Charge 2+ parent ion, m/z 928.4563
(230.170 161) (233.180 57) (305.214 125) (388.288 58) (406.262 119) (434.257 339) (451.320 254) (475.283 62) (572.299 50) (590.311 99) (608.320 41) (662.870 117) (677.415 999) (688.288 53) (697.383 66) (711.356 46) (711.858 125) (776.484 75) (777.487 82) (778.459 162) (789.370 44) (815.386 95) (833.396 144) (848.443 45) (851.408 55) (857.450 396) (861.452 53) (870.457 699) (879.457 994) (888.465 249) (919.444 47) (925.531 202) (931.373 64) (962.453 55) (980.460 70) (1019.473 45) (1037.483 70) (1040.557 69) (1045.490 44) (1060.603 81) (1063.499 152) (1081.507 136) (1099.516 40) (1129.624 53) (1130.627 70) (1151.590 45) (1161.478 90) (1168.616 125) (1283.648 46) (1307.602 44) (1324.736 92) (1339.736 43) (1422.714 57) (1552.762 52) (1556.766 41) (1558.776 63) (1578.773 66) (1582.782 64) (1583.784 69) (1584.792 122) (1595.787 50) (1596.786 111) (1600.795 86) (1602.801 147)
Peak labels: 677.415 y3; 879.457 precursor-H3PO4(2+); 451.320 y1; 925.531 y5; 778.459 y4; 833.396 b5-H3PO4; 1081.507 b7-H3PO4; 305.214 intact tag; 1168.616 y7; 406.262 b1; 590.311 b3-H3PO4; 1161.478 b7-H2O; 980.460 b6-H3PO4; 1040.557 y6; 931.373 b5; 475.283 b2-H3PO4; 688.288 b3; 919.444 precursor-H2O(2+); 1283.648 y8; 1151.590 y7-NH3; 1307.602 b9-H3PO4
ID: [TMTpro]-TS[Phospho]DQDFTPEK[TMTpro], near certain, 98%
Modified residues: a TMTpro tag on the N-terminus, phosphorylation on S2 and a TMTpro tag on K10
Precursor error: +4.5 ppm
Intensity explained: 47%
Backbone bonds with an ion: 8 of 9
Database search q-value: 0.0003
Taxon: Homo sapiens
Observed mass: 1854.898 Da
Order not shown by the fragments: P8-E9

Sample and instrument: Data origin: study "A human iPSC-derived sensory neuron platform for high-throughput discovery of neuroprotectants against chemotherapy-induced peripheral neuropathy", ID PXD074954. The specimen is from Homo sapiens. Conditions of this sample: run type: fraction series; extract: Fe-NTA phosphopeptide enrichment; fraction: 9. Digestion enzyme: trypsin. The measurements used Orbitrap Ascend as the mass spectrometer and HCD for fragmentation.